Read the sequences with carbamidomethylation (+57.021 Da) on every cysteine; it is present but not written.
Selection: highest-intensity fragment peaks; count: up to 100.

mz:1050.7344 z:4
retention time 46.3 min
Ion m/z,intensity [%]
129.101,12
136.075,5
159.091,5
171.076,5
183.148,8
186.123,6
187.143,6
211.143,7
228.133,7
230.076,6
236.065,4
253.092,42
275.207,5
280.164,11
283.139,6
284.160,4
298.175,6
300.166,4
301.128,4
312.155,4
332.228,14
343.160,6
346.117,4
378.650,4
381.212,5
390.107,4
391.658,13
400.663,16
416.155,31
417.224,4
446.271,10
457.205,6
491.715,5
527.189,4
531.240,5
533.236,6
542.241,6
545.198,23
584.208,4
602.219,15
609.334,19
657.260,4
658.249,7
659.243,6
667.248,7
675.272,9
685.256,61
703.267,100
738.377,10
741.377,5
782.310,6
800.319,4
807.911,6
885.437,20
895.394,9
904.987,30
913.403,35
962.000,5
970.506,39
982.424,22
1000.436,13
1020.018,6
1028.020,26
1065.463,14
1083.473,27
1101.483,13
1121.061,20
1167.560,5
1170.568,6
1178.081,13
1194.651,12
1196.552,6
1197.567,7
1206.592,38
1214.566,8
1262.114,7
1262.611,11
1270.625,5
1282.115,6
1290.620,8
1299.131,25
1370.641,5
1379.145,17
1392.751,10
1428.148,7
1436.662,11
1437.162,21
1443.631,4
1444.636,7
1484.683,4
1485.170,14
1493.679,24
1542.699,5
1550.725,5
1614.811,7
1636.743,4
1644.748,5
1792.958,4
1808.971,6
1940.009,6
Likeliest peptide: DHYEGTPLSTLNDCGQGNWDMPYRPTPLVFEYNGKK, confident
Calculated monoisotopic mass: 4198.9153 Da
Mass error: -1.6 ppm
Cleavages seen: 28 of 35
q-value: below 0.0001
Interpreted peaks: 129.101 [y1-H2O], 136.075 [imm Y], 159.091 [imm W], 183.148 [internal PL-CO], 186.123 [internal GK], 211.143 [internal PL], 228.133 [internal LN], 230.076 [internal ND], 253.092 [b2], 275.207 [y2], 280.164 [internal PLS-H2O], 298.175 [internal PLS], 300.166 [internal NGK], 301.128 [internal HY], 332.228 [y3], 343.160 [internal LND], 346.117 [internal CGQ], 390.107 [internal NDC], 391.658 [b7-H2O 2+], 400.663 [b7 2+], 416.155 [b3], 417.224 [internal PYR], 446.271 [y4], 457.205 [b8 2+], 491.715 [b9-H2O 2+], 527.189 [b4-H2O], 542.241 [b10-H2O 2+], 545.198 [b4], 584.208 [b5-H2O], 602.219 [b5], 609.334 [y5], 675.272 [a6], 685.256 [b6-H2O], 703.267 [b6], 738.377 [y6], 782.310 [b7-H2O], 800.319 [b7], 885.437 [y7], 895.394 [b8-H2O], 904.987 [y15 2+], 913.403 [b8], 962.000 [y16-NH3 2+], 970.506 [y16 2+], 982.424 [b9-H2O], 1000.436 [b9], 1028.020 [y17 2+], 1083.473 [b10-H2O], 1101.483 [b10], 1121.061 [y18 2+], 1178.081 [y19 2+], 1194.651 [y10], 1196.552 [b11-H2O], 1206.592 [y20 2+], 1214.566 [b11], 1262.114 [y21-NH3 2+], 1262.611 [y21-NH3 2+ isotope], 1270.625 [y21 2+], 1290.620 [y22-NH3 2+], 1299.131 [y22 2+], 1370.641 [y23-NH3 2+], 1379.145 [y23 2+], 1392.751 [y12], 1428.148 [y24-NH3 2+], 1436.662 [y24 2+], 1437.162 [y24 2+ isotope], 1443.631 [b13], 1444.636 [b13 isotope], 1484.683 [y25-H2O 2+], 1485.170 [y25-NH3 2+], 1493.679 [y25 2+], 1808.971 [y15], 1940.009 [y16]

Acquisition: Material from Prevotella intermedia ATCC 25611 = DSM 20706 was analysed. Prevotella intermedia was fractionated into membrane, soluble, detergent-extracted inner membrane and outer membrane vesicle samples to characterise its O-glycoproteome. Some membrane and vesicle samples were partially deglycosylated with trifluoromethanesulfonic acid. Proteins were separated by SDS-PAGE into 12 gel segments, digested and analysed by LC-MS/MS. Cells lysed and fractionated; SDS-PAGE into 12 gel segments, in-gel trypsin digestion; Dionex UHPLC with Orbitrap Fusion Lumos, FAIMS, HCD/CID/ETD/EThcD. Digestion was done with trypsin. Acquisition was done on Orbitrap Fusion Lumos.